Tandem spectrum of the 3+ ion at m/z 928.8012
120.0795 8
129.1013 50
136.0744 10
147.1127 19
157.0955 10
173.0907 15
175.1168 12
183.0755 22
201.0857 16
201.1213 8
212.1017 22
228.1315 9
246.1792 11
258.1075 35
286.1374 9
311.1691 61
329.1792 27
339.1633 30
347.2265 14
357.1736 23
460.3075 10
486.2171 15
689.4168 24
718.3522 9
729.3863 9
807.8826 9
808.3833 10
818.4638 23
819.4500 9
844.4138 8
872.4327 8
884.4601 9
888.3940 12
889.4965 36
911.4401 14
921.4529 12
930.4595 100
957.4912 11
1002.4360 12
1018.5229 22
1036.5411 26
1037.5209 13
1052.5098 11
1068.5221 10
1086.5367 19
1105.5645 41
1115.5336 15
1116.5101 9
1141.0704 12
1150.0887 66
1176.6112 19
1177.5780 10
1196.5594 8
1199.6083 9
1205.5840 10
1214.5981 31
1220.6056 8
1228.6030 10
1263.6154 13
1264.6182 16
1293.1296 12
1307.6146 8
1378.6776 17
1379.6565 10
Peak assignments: 1150.09 y23++, 129.10 y1-H2O, 1105.56 y11, 889.50 y9, 258.11 b3, 1214.60 y24++, 339.16 b4-H2O, 329.18 a4, 689.42 y7, 818.46 y8, 357.17 b4, 1018.52 y10, 183.08 b2-H2O, 1176.61 y12, 147.11 y1, 1378.68 y14, 201.09 b2, 1264.62 y13 M+1, 486.22 b5, 173.09 a2, 347.23 y3, 1263.62 y13, 1141.07 y23-H2O++, 246.18 y2, 1205.58 y24-H2O++, 157.10 internal GV, 460.31 y4, 286.14 internal GVE, 228.13 internal AGV, 1220.61 b12, 201.12 internal TV
Call: EAGVEPVGRPEVSVDSASEAEGATLTVK
Assignment confidence: secure
Other contenders: none
Modifications: none | Matched intensity: 56% | Bond coverage: 17 of 27 | Measured neutral mass: 2783.382 Da

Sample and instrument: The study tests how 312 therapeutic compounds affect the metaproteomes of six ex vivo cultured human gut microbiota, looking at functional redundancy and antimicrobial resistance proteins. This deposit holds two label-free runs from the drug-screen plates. Recorded for this sample: organism: human gut metagenome; material: feces (ex vivo cultured gut microbiota). Digestion: trypsin. How were the spectra acquired? On Orbitrap Exploris 480, using HCD.